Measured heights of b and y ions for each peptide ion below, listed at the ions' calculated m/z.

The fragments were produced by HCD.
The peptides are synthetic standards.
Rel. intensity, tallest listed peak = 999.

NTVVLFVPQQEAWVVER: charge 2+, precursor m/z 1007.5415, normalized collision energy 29
175.12 (30) y1
216.10 (80) b2
304.16 (20) y2
315.17 (180) b3
403.23 (40) y3
414.23 (170) b4
502.30 (30) y4
527.32 (80) b5
621.32 (50) y10²⁺
674.39 (80) b6
688.38 (20) y5
759.41 (30) y6
773.46 (20) b7
888.46 (10) y7
1016.52 (20) y8
1144.57 (20) y9
1241.63 (999) y10
1340.70 (200) y11
1487.76 (170) y12
1600.85 (90) y13
1699.92 (30) y14

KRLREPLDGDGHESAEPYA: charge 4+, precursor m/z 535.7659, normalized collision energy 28
253.12 (20) y2
350.17 (40) y3
501.93 (40) b13³⁺
504.80 (30) b8²⁺
530.94 (90) b14³⁺
554.62 (140) b15³⁺
590.83 (20) b10²⁺
597.63 (999) b16³⁺
629.98 (599) b17³⁺
684.34 (60) b18³⁺
687.87 (30) b12²⁺
752.39 (30) b13²⁺
795.90 (10) b14²⁺
895.94 (70) b16²⁺

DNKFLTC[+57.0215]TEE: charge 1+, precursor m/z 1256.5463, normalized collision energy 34
230.08 (120) b2
277.10 (20) y2
358.17 (430) b3
378.15 (80) y3
505.24 (999) b4
538.18 (120) y4
618.32 (509) b5
639.23 (70) y5
719.37 (190) b6
752.31 (70) y6
879.40 (70) b7
899.38 (40) y7
980.45 (40) b8
1027.48 (90) y8
1109.49 (40) b9
1141.52 (40) y9

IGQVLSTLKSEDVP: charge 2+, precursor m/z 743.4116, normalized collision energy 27
116.07 (999) y1
171.11 (30) b2
215.14 (90) y2
299.17 (460) b3
398.24 (350) b4
511.32 (200) b5
514.31 (20) b10²⁺
578.83 (30) b11²⁺
598.36 (60) b6
636.35 (689) b12²⁺
674.34 (90) y6
685.88 (100) b13²⁺
699.40 (50) b7
787.42 (30) y7
812.49 (80) b8
888.47 (30) y8
940.58 (30) b9
975.50 (130) y9
1027.61 (20) b10
1088.58 (120) y10
1156.66 (60) b11
1187.65 (50) y11
1271.68 (330) b12
1370.75 (390) b13

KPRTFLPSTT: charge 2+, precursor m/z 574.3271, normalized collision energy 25
120.07 (90) y1
221.11 (240) y2
226.15 (20) b2
308.15 (20) y3
372.23 (40) b6²⁺
382.26 (10) b3
405.20 (709) y4
420.76 (280) b7²⁺
464.27 (230) b8²⁺
510.28 (30) y9²⁺
514.80 (929) b9²⁺
518.28 (50) y5
630.37 (50) b5
743.46 (999) b6
840.51 (10) b7
922.50 (30) y8
927.54 (200) b8
1019.55 (140) y9
1028.59 (60) b9